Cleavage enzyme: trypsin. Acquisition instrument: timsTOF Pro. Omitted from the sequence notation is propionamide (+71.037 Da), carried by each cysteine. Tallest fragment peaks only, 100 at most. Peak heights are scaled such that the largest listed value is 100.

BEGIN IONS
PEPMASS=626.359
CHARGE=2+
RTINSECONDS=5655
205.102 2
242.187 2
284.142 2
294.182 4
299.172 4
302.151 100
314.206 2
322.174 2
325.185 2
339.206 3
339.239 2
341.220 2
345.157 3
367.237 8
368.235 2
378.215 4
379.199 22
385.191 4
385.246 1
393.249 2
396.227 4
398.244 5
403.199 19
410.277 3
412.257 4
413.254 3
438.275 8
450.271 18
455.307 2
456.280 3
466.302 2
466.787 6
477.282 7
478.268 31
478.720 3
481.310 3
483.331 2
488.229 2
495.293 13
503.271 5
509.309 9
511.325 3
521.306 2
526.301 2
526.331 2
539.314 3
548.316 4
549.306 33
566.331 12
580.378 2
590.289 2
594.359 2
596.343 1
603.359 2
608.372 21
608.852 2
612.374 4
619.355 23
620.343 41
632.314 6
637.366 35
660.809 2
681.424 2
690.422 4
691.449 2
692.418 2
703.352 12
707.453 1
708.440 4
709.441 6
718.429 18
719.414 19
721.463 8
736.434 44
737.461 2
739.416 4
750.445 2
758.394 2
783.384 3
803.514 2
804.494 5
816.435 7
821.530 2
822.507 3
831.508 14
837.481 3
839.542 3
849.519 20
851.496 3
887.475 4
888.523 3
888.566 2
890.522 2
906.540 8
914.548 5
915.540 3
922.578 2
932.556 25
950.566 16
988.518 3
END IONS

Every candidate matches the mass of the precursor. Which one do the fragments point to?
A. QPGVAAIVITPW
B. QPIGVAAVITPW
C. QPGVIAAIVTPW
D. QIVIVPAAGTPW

Candidate B. The b and y ions that match come to 6 for A, 10 for B, 8 for C and 6 for D.

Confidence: secure, 99%
Interpreted peaks:
  302.151 y2
  403.199 y3
  339.206 b3
  396.227 b4
  495.293 b5
  566.331 b6
  637.366 b7
  736.434 b8
  849.519 b9
  950.566 b10
  284.142 y2-H2O
  385.191 y3-H2O
  739.416 y7-H2O
  322.174 b3-NH3
  378.215 b4-H2O
  379.199 b4-NH3
  477.282 b5-H2O
  478.268 b5-NH3
  548.316 b6-H2O
  549.306 b6-NH3
  619.355 b7-H2O
  620.343 b7-NH3
  718.429 b8-H2O
  719.414 b8-NH3
  831.508 b9-H2O
  932.556 b10-H2O
  708.440 a8
  821.530 a9
  922.578 a10
  299.172 internal GVAA
  314.206 internal VIT
  341.220 internal IGVA
  367.237 internal PIGV
  385.246 internal AVIT
  438.275 internal PIGVA
  509.309 internal PIGVAA